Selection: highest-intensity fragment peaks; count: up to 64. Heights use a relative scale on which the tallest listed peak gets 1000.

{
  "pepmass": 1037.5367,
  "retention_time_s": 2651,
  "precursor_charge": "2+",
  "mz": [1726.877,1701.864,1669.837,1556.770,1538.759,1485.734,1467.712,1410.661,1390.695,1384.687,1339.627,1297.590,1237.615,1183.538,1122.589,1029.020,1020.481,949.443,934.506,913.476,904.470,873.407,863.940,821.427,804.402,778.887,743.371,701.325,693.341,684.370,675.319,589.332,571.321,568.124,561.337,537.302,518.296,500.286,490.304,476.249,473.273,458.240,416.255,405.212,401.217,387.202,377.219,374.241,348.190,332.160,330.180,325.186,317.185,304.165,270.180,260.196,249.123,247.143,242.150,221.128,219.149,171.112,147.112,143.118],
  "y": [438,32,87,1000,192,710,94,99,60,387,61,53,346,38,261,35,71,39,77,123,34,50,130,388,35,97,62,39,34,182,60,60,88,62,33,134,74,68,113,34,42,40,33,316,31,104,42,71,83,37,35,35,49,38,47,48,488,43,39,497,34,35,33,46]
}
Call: TFVGIATFDSTIHFYNLK
Match probability: 0.99
Modified residues: none
Elemental formula: C99H144N22O27
Mass error: +0.8 ppm
Share of listed intensity explained: 88%
Bonds covered: 15 of 17
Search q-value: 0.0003
Measured neutral mass: 2073.059 Da
Interpreted peaks:
| m/z | ion |
|---|---|
| 1556.770 | y13 |
| 1485.734 | y12 |
| 221.128 | a2 |
| 249.123 | b2 |
| 1726.877 | y15 |
| 821.427 | y6 |
| 1384.687 | y11 |
| 1237.615 | y10 |
| 405.212 | b4 |
| 1122.589 | y9 |
| 1538.759 | y13-H2O |
| 684.370 | y5 |
| 537.302 | y4 |
| 863.940 | y15²⁺ |
| 913.476 | y16²⁺ |
| 490.304 | a5 |
| 387.202 | b4-H2O |
| 778.887 | y13²⁺ |
| 1467.712 | y12-H2O |
| 571.321 | b6-H2O |
| 348.190 | b3 |
| 934.506 | y7 |
| 518.296 | b5 |
| 374.241 | y3 |
| 500.286 | b5-H2O |
| 743.371 | y12²⁺ |
| 589.332 | b6 |
| 1390.695 | b13 |
| 260.196 | y2 |
| 270.180 | int(VGI) |
| 143.118 | int(GI-CO) |
| 247.143 | int(FV) |
| 377.219 | a4 |
| 242.150 | int(GIA) |
| 304.165 | int(FVG) |
| 804.402 | y6-NH3 |
| 330.180 | b3-H2O |
| 171.112 | int(GI) |
| 1029.020 | p-NH3²⁺ |
| 904.470 | y16-H2O²⁺ |
| 219.149 | int(FV-CO) |
| 561.337 | a6 |
| 147.112 | y1 |

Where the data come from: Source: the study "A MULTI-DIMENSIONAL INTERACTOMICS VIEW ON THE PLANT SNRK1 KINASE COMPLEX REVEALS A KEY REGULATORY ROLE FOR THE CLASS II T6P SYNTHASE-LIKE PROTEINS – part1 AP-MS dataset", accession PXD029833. The material is from Arabidopsis thaliana. Protein digestion was performed with trypsin.